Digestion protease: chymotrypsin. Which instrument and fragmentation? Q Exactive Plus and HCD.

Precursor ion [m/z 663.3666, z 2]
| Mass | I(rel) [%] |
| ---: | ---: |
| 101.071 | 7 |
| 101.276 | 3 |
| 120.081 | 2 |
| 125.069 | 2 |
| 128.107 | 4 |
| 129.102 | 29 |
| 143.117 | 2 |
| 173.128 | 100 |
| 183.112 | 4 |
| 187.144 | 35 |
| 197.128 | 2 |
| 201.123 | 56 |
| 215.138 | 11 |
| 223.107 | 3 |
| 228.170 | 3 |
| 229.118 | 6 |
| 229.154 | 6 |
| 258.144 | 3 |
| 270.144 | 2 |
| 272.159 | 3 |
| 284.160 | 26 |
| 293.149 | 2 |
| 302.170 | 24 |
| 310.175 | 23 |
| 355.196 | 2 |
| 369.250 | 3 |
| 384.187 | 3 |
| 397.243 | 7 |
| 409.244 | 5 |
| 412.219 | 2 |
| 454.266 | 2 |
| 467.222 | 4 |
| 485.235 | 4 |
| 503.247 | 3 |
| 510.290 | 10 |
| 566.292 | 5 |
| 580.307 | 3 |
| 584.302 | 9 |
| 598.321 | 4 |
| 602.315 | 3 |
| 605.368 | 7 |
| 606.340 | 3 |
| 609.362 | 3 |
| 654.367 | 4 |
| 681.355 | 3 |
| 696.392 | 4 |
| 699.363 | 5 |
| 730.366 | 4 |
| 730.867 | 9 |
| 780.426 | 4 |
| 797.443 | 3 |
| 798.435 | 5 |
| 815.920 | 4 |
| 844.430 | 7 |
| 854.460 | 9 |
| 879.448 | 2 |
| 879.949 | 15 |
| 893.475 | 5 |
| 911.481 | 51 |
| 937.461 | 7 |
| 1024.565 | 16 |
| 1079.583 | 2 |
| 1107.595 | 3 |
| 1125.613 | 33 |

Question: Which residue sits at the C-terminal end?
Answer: Tyrosine [Y].

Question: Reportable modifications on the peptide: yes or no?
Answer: Nope.

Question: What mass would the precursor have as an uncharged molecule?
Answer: 1324.719 Da = 2 × (m/z − 1.00728).

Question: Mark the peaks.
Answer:
ion	m/z
a2	173.13
b2-H2O	183.11
int(TL-CO)	187.14
int(TL-H2O)	197.13
b2	201.12
int(TL)	215.14
int(VK)	228.17
int(TLG)	272.16
b3-H2O	284.16
y2-NH3	293.15
b3	302.17
y2	310.18
b4-H2O	397.24
y3	409.24
b5-H2O	454.27
y4	510.29
y5	609.36
p-H2O++	654.37
y6	696.39
b8-H2O	699.36
y7	797.44
b9-H2O	798.44
y8	854.46
y9-H2O	893.48
y9	911.48
y10	1024.57
y11-H2O	1107.60
y11	1125.61

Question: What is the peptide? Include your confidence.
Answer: TVTLGGTSVTVKY [0.99]

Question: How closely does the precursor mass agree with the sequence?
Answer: The m/z calculates to 663.3692, so the error is -3.9 ppm.

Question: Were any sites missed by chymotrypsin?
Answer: 1 found, after L4.

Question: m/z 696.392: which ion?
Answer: m/z 696.392 = y6; the last 6 residues (SVTVKY), charge 1+.

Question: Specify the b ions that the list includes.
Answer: b2 and b3.